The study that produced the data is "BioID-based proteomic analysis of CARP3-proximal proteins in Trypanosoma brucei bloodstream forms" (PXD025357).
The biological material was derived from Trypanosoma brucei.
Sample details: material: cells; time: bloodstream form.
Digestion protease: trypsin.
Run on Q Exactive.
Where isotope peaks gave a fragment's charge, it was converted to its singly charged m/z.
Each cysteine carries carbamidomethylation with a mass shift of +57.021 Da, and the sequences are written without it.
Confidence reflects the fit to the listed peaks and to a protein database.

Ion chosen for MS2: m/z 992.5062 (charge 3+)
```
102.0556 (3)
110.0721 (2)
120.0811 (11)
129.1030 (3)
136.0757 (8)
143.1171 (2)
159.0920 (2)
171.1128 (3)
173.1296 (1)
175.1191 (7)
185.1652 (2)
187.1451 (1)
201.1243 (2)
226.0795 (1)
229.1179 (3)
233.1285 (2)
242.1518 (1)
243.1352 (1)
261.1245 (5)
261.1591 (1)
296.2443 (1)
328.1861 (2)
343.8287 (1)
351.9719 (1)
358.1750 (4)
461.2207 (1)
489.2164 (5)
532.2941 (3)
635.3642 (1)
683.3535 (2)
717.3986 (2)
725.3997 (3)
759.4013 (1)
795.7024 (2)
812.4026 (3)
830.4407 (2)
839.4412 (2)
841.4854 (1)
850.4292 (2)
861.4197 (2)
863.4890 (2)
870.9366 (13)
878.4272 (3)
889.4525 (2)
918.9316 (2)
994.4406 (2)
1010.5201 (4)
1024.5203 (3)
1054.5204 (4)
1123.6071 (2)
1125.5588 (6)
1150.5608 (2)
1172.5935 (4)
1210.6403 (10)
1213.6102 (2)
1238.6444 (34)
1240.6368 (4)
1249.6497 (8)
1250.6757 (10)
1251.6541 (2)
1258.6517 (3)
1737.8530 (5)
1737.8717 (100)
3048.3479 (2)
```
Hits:
1) ERQPTAELEALPPYMPESMILQLYR [0.90]
Modified residues: none; Calculated monoisotopic mass: 2974.4933 Da; Intensity explained: 62%; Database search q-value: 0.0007; Protein: PH domain-containing protein (Tb03.48O8.360, Q582W2)
Ions assigned:
1737.8717 y14
1238.6444 b11
1210.6403 a11
1249.6497 y10
136.0757 imm(Y)
175.1191 y1
1125.5588 b10
261.1245 int. PY
489.2164 int. PPYM
358.1750 int. PPY
1054.5204 b9
102.0556 a1
812.4026 b7
683.3535 b6
233.1285 int. PY-CO
242.1518 int. LQ
243.1352 int. EL